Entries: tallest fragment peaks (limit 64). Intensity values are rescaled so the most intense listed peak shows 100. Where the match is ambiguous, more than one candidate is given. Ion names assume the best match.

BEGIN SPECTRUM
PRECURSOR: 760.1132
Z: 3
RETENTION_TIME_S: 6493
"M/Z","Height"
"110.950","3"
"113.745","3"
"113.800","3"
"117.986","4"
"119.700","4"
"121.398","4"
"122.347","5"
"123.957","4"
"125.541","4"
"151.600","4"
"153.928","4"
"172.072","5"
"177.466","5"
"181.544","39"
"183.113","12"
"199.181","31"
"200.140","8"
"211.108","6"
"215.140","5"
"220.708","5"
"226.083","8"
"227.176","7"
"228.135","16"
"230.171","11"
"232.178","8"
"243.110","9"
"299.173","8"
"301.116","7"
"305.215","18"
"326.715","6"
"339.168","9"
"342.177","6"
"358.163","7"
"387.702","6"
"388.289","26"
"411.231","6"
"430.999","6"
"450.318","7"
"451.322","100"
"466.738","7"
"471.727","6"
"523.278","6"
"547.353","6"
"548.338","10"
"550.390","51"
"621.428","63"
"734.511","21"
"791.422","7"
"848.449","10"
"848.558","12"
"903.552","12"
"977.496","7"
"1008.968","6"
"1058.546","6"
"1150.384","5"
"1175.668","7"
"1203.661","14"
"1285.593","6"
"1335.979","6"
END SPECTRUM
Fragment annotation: y1 +K[TMTpro] 451.322 | y2 +V 550.390 | y3 +A 621.428 | y4 +L 734.511 | y5 +N 848.558 | b2 +LL 227.176 | b5 +EDK[TMTpro] 903.552 | b8 +NGE 1203.661 | a2 199.181 | a8 1175.668 | int(NG) 172.072 | int(VQ-CO) 200.140 | int(VQ) 228.135 | int(QN) 243.110 | int(NLA) 299.173 | int(NGE) 301.116 | int(VQN) 342.177 | int(LED) 358.163 | int(K[TMTpro]N) 547.353 | int(DK[TMTpro]) 548.338 | int(EDK[TMTpro]N) 791.422 | intact tag 305.215
Shortlist:
1. LLEDK[TMTpro]NGEVQNLAVK[TMTpro] (0.99)
Modified residues: a TMTpro tag on K5 and a TMTpro tag on K15
Error: -0.5 ppm
Intensity explained: 61%
Backbone bonds with an ion: 8 of 14
From protein: Cullin-associated NEDD8-dissociated protein 1 (Cand1, Q6ZQ38)
Protein's organism: Mus musculus
Measured neutral mass: 2277.318 Da
Residues whose order the peaks leave open: E3-K5, N6-E8, V9-Q10

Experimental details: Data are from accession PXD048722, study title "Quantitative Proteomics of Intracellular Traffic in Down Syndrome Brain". The sample was prepared from Mus musculus. Experimental condition: strain: Ts65Dn x B6C3F1 offspring; material: cerebral cortex synaptic fraction; extract: Triton-insoluble synaptic fraction. Enzyme used for proteolysis: trypsin. Spectra from Orbitrap Fusion.